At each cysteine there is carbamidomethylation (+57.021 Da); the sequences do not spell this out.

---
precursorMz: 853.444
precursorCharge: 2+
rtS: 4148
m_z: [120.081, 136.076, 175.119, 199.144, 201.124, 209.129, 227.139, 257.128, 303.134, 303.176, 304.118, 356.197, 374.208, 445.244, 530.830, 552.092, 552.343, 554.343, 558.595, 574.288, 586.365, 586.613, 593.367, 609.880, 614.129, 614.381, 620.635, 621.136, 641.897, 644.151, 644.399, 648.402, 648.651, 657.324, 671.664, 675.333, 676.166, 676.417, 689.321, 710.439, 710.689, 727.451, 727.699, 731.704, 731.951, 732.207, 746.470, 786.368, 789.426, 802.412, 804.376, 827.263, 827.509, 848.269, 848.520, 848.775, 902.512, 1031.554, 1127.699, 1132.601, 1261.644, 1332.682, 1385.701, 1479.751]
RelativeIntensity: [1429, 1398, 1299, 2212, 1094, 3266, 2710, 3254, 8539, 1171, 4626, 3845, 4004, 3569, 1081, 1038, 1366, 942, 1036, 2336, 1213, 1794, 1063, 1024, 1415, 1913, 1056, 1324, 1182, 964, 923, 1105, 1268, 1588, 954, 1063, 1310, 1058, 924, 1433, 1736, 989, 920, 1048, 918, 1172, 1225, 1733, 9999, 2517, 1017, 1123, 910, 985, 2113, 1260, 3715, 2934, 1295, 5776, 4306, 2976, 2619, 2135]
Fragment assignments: 789.426 y6 | 1132.601 y9 | 1261.644 y10 | 374.208 b3 | 356.197 b3-H2O | 902.512 y7 | 445.244 b4 | 209.129 b2-H2O | 1332.682 y11 | 1031.554 y8 | 227.139 b2 | 1385.701 b12-H2O | 574.288 b5 | 199.144 a2 | 1479.751 y12 | 786.368 b7-H2O | 657.324 b6-H2O | 120.081 Imm-F | 175.119 y1 | 303.176 y2 | 675.333 b6 | 804.376 b7
Interpretation: [+26.0157]-LSFAETELPLFEQR (confidence 90%)
Monoisotopic mass: 1704.8723 Da
Explained intensity: 50%
Bonds covered: 9 of 13
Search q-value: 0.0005
Organism: Synechocystis sp.
Order not fixed by the main ion series: L1-S2, P9-E12

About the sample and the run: Organism of origin: Synechocystis sp. PCC 6803 substr. GT-I. Sample conditions: strain: PCC 6803 substrain GT-I; material: cells; medium: BG-11; setting: turbidostat photobioreactor, artificial day-night light regime, 7% CO2. Digestion: trypsin. Setup: Q Exactive HF, HCD.